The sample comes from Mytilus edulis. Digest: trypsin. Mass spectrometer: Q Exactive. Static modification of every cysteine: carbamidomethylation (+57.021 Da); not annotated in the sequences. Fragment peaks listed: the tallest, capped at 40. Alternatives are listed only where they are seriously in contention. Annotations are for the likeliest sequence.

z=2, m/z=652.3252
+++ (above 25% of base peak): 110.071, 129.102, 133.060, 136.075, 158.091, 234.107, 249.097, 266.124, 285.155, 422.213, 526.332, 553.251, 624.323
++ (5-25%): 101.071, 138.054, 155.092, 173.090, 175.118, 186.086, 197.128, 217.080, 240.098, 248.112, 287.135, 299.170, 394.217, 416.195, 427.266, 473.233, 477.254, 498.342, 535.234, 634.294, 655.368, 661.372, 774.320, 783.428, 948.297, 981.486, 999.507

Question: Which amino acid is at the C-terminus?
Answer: Asparagine (N).

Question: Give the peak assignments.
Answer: 133.06 -> y(1), 234.11 -> y(2), 427.27 -> b(4), 526.33 -> b(5), 655.37 -> b(6), 783.43 -> b(7), 999.51 -> b(9), 217.08 -> y(2)-NH3, 287.14 -> y(3)-H2O, 981.49 -> b(9)-H2O, 299.17 -> internal GQL, 101.07 -> imm(Q)

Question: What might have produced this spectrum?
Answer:
1) KGQLVEQESATN | 0.99

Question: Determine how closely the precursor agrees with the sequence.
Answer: By calculation the m/z is 652.3281, which means an error of -4.4 ppm.

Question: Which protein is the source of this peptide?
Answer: PrlC (MEDL_37954, A0A8S3SVN8), residues 414 to 425.

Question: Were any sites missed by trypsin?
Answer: 1, located after K1.